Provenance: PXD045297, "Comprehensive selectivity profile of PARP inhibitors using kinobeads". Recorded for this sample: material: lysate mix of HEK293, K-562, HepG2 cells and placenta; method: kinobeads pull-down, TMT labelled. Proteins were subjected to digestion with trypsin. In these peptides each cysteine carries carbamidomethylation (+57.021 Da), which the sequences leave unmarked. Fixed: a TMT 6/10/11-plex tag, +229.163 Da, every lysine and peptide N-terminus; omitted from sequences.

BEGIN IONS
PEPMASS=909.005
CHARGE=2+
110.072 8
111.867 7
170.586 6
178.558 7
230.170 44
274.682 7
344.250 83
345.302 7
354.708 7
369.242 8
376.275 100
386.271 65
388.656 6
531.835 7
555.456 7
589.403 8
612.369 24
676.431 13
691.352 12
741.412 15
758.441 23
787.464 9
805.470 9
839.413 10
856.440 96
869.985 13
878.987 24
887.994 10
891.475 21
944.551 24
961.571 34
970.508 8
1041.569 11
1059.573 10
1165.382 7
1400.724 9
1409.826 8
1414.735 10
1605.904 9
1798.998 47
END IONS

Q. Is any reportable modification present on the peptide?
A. No.

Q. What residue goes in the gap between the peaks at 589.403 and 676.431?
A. The difference is 87.028, which corresponds to serine (S), residue mass 87.032.

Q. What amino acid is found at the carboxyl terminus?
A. Lysine (K).

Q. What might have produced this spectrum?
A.
  RPEEDRESGRK 0.99

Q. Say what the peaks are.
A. 230.170 [intact tag]; 376.275 [y1]; 386.271 [b1]; 589.403 [y3]; 612.369 [b3]; 676.431 [y4]; 741.412 [b4]; 787.464 [y5-H2O]; 805.470 [y5]; 839.413 [b5-NH3]; 856.440 [b5]; 944.551 [y6-NH3]; 961.571 [y6]; 1059.573 [y7-NH3]; 1414.735 [y10-NH3]

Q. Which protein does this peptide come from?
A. Serine/threonine-protein kinase MARK2 (MARK2, Q7KZI7), residues 436 to 446.